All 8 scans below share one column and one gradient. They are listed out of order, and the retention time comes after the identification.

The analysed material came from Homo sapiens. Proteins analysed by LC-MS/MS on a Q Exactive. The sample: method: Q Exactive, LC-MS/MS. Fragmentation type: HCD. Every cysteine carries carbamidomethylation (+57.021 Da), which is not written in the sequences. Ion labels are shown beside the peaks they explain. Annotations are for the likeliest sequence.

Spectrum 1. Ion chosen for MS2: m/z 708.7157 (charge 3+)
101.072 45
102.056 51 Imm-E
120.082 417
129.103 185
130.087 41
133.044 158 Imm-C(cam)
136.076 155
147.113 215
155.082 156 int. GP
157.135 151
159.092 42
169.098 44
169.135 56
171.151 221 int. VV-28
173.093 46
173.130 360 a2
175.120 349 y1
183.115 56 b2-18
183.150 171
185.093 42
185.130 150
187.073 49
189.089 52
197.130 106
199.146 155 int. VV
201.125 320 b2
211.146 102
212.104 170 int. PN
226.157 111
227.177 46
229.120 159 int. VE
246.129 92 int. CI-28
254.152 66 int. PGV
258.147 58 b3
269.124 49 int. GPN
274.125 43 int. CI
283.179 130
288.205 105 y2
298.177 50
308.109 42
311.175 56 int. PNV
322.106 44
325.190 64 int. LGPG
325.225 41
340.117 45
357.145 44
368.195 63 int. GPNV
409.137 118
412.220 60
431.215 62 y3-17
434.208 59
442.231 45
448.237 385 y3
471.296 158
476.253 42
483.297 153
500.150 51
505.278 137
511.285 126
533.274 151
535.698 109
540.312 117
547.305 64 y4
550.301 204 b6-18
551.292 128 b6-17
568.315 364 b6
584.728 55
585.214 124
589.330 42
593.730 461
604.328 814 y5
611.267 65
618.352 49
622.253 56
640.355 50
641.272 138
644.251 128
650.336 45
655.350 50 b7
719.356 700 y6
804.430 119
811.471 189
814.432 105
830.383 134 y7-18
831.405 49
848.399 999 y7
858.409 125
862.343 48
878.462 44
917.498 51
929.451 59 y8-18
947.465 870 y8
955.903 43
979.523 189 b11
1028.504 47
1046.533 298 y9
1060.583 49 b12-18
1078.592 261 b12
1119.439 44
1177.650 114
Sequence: SIGPNVSLGPGVVVEDGVCIR [confident]
RT (min): 167.5

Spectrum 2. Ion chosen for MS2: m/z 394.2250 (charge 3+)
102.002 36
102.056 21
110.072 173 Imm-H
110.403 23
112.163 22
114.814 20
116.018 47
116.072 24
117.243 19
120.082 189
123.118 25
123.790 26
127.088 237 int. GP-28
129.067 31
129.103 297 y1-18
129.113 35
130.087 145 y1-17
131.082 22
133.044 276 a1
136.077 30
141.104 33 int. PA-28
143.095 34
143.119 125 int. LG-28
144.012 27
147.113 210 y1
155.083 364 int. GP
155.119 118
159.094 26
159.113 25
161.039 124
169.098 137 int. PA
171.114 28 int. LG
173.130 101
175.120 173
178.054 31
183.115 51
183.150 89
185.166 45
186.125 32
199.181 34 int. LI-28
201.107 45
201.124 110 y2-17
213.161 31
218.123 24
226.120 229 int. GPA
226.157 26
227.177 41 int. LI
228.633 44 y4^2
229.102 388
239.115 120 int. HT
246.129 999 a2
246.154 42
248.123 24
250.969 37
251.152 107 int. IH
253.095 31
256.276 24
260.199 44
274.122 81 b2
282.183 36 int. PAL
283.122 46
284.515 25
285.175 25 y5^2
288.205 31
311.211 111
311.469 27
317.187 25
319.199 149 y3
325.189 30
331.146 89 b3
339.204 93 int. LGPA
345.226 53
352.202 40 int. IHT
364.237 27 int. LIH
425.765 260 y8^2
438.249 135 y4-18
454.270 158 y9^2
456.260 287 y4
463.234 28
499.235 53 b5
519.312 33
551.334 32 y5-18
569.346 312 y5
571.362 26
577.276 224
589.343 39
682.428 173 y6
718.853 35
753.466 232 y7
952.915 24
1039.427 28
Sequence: CLGPALIHTAK [confident]
RT (min): 99.5

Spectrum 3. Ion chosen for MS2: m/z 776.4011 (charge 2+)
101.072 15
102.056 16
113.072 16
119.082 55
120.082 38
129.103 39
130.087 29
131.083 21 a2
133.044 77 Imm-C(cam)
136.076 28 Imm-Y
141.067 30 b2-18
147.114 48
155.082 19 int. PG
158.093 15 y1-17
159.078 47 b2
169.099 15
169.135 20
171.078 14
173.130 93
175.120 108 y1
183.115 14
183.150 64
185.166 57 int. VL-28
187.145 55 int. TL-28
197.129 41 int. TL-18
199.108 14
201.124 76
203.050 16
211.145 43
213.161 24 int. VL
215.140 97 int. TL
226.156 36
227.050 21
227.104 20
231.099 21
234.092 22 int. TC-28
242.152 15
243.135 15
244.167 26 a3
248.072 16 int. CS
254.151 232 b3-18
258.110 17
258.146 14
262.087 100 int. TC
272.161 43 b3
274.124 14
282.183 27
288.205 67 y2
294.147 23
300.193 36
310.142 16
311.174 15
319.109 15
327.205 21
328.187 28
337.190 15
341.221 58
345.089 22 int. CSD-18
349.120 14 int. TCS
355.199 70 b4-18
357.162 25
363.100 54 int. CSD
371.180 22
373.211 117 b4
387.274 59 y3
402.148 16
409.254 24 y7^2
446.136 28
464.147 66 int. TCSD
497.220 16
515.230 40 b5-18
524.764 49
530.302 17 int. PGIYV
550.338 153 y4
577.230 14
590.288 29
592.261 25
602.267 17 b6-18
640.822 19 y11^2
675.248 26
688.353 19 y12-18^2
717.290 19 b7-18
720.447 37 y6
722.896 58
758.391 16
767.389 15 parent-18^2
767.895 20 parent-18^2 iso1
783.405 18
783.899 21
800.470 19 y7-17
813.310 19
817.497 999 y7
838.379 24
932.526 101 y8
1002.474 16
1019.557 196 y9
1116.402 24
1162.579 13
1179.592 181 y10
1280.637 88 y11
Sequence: GTLTCSDPGIYVLR [confident]
RT (min): 119.1

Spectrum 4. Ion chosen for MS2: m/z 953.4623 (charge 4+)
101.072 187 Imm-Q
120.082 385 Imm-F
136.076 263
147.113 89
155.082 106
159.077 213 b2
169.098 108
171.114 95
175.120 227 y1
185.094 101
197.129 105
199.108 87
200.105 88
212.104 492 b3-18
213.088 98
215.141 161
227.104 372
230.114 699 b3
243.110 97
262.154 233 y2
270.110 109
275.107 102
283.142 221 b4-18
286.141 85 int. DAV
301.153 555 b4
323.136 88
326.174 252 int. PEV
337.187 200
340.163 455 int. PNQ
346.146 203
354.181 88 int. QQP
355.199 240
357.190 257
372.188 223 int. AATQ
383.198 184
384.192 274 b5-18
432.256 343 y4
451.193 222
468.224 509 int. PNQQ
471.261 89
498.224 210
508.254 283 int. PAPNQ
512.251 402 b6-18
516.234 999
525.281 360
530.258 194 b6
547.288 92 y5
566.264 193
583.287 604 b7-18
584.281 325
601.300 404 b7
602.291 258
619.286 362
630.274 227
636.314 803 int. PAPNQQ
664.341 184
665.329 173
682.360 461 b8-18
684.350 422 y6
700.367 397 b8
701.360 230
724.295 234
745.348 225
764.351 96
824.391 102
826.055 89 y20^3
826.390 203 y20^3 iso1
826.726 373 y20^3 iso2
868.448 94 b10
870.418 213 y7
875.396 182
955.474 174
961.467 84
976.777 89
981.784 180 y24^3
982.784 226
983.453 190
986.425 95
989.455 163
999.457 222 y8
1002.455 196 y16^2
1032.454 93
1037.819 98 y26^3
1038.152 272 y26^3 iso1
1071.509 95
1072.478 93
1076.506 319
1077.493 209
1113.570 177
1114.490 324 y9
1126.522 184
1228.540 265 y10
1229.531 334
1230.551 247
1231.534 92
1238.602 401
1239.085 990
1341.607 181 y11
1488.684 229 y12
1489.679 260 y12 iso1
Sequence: SAAATQAVPAPNQQPEVFCNQIFINN[+0.9840]EWHDAVSR [fairly confident]
RT (min): 172.0

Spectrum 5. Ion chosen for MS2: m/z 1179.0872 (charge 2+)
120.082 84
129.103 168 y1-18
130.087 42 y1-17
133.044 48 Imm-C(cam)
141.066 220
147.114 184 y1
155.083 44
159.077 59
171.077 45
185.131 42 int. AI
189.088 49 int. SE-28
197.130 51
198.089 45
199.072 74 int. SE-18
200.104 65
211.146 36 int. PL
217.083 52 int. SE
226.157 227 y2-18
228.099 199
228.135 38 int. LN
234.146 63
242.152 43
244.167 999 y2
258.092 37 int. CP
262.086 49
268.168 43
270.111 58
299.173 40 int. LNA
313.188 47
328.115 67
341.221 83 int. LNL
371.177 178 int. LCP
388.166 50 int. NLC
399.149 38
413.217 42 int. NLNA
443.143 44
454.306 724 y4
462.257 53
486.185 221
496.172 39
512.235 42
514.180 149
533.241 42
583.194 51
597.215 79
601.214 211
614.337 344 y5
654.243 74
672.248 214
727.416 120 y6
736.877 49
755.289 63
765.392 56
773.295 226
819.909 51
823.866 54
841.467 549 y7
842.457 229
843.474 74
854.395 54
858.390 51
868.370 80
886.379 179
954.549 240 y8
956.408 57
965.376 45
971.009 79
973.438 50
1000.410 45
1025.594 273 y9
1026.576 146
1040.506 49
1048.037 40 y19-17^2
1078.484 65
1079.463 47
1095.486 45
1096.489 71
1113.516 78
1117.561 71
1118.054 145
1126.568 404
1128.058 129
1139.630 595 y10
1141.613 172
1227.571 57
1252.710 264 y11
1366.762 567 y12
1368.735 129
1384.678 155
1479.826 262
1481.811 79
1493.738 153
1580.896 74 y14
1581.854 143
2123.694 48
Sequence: GGMSEEDATLNLNAINLCPLPK [confident]
RT (min): 154.2

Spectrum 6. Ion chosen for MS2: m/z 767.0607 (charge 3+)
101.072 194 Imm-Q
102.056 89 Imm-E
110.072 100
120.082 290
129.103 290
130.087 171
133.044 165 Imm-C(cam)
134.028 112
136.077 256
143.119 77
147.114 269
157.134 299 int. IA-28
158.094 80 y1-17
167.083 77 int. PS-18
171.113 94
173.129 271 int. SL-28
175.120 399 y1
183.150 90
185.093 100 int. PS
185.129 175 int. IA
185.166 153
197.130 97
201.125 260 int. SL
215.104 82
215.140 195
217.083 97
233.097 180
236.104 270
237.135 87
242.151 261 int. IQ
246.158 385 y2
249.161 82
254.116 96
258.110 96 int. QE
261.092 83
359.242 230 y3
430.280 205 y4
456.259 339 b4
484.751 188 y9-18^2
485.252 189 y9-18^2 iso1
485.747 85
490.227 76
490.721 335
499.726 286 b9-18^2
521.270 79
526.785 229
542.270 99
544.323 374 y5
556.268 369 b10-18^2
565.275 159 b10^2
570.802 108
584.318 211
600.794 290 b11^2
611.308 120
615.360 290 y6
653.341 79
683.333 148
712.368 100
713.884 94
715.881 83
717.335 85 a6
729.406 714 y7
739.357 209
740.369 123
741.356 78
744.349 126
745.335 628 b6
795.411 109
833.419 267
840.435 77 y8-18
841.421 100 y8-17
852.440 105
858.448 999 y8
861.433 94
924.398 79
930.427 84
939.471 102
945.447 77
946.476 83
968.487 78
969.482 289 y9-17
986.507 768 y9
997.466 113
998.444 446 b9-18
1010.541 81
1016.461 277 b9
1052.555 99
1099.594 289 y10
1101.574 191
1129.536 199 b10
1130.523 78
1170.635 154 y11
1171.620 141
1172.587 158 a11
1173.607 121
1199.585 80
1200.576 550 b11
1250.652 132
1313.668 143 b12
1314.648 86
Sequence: RIADQ[+0.9840]CPSSLAIQENANALAR [confident]
RT (min): 104.4

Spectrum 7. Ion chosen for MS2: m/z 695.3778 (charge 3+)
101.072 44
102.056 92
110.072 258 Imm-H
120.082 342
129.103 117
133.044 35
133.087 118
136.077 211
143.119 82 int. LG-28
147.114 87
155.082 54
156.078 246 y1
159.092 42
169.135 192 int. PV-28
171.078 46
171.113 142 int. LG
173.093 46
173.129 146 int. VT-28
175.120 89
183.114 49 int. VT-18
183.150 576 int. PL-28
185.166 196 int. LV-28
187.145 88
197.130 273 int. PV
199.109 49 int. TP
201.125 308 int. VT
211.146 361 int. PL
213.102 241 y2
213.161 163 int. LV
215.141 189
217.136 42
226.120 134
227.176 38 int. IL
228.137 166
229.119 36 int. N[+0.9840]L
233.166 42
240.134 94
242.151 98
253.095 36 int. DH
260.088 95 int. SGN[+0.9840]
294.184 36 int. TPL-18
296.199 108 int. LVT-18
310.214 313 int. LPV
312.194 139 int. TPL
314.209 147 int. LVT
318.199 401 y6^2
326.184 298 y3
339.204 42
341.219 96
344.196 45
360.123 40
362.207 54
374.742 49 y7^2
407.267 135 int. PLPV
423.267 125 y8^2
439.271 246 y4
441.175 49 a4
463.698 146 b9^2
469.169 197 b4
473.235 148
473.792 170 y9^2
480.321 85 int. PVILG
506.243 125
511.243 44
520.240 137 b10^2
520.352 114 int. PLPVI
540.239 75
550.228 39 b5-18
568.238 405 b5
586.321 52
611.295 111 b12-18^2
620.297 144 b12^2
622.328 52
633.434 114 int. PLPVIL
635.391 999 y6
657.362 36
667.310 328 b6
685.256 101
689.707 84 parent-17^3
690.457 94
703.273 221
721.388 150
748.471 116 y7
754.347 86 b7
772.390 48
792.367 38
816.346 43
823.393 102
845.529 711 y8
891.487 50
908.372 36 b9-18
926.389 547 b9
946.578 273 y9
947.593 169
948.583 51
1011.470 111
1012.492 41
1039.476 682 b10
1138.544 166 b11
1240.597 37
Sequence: TDDHVVSGN[+0.9840]LVTPLPVILGH [confident]
RT (min): 183.0

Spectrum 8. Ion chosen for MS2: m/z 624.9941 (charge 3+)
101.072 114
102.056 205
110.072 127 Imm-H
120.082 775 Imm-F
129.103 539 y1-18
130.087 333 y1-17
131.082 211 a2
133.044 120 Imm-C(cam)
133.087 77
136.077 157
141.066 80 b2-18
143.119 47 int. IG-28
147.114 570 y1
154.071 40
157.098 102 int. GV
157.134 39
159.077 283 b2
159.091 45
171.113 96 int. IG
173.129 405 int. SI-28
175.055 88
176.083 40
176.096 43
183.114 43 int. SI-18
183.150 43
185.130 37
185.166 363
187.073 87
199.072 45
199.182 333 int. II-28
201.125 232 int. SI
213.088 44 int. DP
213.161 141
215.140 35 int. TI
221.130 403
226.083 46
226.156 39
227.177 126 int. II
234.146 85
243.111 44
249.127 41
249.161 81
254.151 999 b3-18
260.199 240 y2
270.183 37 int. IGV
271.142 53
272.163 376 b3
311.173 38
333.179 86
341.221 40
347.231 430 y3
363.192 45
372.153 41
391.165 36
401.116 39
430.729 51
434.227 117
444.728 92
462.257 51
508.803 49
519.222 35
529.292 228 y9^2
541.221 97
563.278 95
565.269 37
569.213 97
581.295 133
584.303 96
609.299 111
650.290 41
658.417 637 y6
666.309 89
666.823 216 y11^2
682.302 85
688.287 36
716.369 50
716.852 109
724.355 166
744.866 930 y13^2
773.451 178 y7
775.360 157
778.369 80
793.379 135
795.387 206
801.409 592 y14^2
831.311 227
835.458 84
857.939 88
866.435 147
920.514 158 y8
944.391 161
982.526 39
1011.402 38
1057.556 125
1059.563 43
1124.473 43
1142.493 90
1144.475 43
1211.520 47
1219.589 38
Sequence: ASIIGVN[+0.9840]CHFDPTISLK [confident]
RT (min): 156.0